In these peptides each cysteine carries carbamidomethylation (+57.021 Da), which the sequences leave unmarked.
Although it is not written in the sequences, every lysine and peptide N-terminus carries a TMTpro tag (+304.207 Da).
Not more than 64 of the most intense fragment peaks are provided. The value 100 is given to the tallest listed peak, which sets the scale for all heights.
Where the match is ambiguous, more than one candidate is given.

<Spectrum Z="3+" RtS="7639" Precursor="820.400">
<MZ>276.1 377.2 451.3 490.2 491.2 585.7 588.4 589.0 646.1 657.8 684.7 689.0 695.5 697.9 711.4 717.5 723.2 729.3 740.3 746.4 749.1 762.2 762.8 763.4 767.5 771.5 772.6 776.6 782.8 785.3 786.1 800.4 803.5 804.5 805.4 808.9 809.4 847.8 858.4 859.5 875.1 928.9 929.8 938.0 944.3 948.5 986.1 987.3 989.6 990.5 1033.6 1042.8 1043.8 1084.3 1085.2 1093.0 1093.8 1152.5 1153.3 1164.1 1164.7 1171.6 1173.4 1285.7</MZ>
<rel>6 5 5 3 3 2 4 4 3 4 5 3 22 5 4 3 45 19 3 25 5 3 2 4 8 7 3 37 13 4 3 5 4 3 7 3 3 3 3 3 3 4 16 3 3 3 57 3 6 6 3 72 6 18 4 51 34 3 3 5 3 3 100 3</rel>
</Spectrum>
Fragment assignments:
276.1	y2
377.2	y3
490.2	y4
875.1	y14(2+)
711.4	b3
858.4	b4
989.6	b5
928.9	b12(2+)
1093.0	b15(2+)
805.4	y7-H2O
Top candidate: NYEFMWNPHLGYILTCP
Match probability: 0.90
Explained intensity: 13% | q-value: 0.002 | From protein: Creatine kinase B-type (Ckb, Q04447) | Residues: 268-284 | Species: Mus musculus | Precursor neutral mass: 2458.178 Da | Cleavage: one end was not made by the enzyme

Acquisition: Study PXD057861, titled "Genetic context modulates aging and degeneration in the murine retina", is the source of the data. The sample analysed here came from Mus musculus. Recorded for this sample: material: retina; mixed conditions: nine mouse strains at 4, 12 and 18 months, both sexes, plus pooled carrier channel. The digest was prepared with trypsin. Precursors were fragmented using CID; instrument: Orbitrap Eclipse. Expect fragment mass errors of up to 0.5 m/z.